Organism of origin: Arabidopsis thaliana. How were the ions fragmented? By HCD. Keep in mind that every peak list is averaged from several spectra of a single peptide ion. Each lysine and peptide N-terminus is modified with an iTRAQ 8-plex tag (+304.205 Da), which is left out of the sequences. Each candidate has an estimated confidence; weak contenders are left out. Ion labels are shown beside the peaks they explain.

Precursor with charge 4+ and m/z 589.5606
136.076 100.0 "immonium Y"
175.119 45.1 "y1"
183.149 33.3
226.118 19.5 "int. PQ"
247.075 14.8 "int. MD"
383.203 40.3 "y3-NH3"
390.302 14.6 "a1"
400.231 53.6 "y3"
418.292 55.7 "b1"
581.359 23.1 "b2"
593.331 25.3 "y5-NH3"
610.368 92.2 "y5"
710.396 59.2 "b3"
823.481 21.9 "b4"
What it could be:
1. IYELMDAVDDYIPIPQR, probability 90%
Theoretical neutral mass: 2354.2135 Da
Share of listed intensity explained: 94%
Protein match: Elongation factor Tu, chloroplastic (TUFA, P17745)
Protein positions: 266-282
Order not fixed by the main ion series: M5-I12, P13-I14, P15-Q16